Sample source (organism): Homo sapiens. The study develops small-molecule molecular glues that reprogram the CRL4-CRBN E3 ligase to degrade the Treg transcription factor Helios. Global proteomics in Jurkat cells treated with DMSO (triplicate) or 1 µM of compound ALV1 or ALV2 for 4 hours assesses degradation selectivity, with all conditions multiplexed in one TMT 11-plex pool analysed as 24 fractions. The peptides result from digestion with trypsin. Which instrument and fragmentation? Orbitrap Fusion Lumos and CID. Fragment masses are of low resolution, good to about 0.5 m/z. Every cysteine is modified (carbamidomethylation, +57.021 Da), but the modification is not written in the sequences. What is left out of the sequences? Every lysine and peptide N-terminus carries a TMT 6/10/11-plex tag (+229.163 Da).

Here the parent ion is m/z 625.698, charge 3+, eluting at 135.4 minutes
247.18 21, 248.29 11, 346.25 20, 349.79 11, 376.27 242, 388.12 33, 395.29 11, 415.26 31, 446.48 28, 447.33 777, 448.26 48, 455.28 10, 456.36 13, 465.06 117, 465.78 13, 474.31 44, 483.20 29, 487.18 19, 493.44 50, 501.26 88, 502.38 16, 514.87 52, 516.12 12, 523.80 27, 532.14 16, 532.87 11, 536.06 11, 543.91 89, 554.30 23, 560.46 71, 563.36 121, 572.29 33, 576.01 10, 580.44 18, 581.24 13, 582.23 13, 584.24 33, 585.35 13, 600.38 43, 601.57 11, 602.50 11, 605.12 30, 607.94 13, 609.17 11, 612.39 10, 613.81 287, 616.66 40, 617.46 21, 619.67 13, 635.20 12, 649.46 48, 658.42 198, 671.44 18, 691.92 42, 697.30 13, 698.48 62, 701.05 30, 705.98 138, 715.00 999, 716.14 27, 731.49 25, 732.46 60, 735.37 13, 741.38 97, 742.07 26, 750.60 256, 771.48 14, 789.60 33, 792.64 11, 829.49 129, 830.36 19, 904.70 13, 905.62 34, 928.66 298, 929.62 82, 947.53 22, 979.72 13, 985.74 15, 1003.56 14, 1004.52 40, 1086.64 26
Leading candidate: LNQIMVGTGN(+0.98)GLAK, almost certain, 98%
Chemical formula: C76[13C]8H145N19[15N]2O24S
Monoisotopic mass: 1874.0701 Da
Intensity explained: 75%
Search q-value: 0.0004
Fragment ions: 376.27 [y1] | 447.33 [y2] | 448.26 [y2 iso1] | 465.06 [b6^2 or y8-H2O^2] | 474.31 [y8^2] | 493.44 [b7^2] | 523.80 [y9^2] | 543.91 [b8^2] | 560.46 [y3] | 563.36 [b9-H2O^2] | 572.29 [b9^2] | 600.38 [y4-NH3] | 601.57 [y4-NH3 iso1] | 649.46 [b11-H2O^2] | 658.42 [b11^2] | 698.48 [b4] | 705.98 [b12-H2O^2] | 715.00 [b12^2] | 732.46 [y5] | 741.38 [b13-H2O^2] | 750.60 [b13^2] | 789.60 [y6] | 829.49 [b5] | 830.36 [b5 iso1] | 928.66 [b6] | 929.62 [b6 iso1] | 947.53 [y8] | 1086.64 [b8]